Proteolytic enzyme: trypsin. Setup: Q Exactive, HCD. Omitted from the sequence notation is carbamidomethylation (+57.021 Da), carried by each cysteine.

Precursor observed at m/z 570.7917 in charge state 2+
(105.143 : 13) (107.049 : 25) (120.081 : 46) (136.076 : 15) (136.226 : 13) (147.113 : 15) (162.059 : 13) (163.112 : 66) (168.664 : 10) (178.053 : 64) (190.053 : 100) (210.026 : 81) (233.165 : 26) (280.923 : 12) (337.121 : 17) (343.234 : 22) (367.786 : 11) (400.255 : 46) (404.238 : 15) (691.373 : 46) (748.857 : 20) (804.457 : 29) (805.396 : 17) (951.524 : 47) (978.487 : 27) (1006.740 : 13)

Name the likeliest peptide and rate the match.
{"(+42.01)-M(+15.99)FLYQGPVK": "99%"}

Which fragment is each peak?
147.113 [y1], 343.234 [y3], 400.255 [y4], 691.373 [y6], 804.457 [y7], 951.524 [y8], 190.053 [b1], 337.121 [b2], 162.059 [a1], 120.081 [F immonium], 136.076 [Y immonium]

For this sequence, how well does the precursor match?
Error in ppm: +0.3 (calculated m/z 570.7915).